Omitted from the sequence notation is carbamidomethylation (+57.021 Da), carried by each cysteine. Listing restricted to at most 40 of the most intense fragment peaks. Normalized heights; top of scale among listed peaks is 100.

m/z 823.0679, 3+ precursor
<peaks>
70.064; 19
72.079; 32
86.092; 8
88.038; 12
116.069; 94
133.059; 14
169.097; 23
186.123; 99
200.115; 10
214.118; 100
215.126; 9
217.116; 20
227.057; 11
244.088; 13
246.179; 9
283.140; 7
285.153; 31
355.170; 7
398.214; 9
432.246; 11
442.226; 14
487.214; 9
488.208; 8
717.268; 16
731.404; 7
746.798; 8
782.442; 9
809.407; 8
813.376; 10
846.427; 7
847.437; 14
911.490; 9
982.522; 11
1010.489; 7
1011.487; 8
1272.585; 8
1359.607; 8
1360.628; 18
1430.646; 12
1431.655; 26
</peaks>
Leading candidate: DQVVVQIEAPGLEGTVGAQDDETP [90%]
PTMs: none; Elemental formula: C104H167N27O42; Calculated monoisotopic mass: 2466.1762 Da; Precursor mass error: +2.3 ppm; Explained intensity: 31%; Bonds covered: 7 of 23; Protein: PGF-CTERM sorting domain-containing protein (HFX_2459, I3R7D4); Precursor neutral mass: 2466.182 Da; Specificity: one end was not made by the enzyme; Residues the ladder does not order: D1-Q2, V5-I7, P10-E22
Peak labels: y1 (116.069) | imm V (72.079) | y2 (217.116) | imm P (70.064) | b4 (442.226) | b2 (244.088) | a1 (88.038) | b9 (982.522) | b8 (911.490) | b7 (782.442)

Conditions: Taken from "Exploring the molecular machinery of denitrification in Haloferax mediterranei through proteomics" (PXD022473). Material from Haloferax mediterranei ATCC 33500 was analysed. Sample conditions: strain: R-4 (ATCC 33500); material: membrane fraction (detergent micelles); genotype: wild type; treatment: anaerobic with 50 mM nitrate (denitrifying); time: 6 days anaerobic incubation; medium: 20% salt water with 0.5% yeast extract; extract: Triton X-100 solubilised membrane proteins; method: reversed-phase peptide LC, positive ESI QTOF, Auto MS/MS. Cleaved with trypsin. Fragmentation used: CID.